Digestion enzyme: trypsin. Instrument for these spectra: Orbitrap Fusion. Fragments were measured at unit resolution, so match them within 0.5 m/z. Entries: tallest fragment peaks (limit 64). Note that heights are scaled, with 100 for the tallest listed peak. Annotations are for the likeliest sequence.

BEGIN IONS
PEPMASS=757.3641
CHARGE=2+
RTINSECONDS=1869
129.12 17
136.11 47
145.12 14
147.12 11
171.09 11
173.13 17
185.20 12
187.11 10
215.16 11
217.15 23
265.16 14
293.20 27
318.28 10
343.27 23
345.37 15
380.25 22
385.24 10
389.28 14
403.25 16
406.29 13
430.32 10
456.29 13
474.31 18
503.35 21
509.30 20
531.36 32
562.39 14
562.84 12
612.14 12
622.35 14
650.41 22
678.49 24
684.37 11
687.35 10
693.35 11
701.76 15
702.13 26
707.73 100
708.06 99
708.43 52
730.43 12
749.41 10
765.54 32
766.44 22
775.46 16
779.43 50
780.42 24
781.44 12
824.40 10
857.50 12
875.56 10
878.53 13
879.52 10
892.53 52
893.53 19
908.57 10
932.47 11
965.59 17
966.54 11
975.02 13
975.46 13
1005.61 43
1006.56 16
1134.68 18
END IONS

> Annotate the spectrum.
147.12: y1 +K
318.28: y3 +NG
389.28: y4 +A
503.35: y5 +N
650.41: y6 +F
779.43: y7 +E
892.53: y8 +L
1005.61: y9 +L
1134.68: y10 +E
217.15: b2 +TD
380.25: b3 +Y
509.30: b4 +E
622.35: b5 +L
129.12: y1-H2O
136.11: Imm-Y
780.42: y7 iso1
893.53: y8 iso1
1006.56: y9 iso1

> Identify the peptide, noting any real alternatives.
1. TDYELLEFNANGK: 99%

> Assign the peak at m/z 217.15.
At m/z 217.15 the ion is b2, which denotes the first 2 residues (TD), charge 1+.

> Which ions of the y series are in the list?
y1, y3, y4, y5, y6, y7, y8, y9 and y10.

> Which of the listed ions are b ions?
b2, b3, b4 and b5.

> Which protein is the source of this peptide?
Metallophosphoesterase (Nmar_1212, A9A5V3), residues 256 to 268.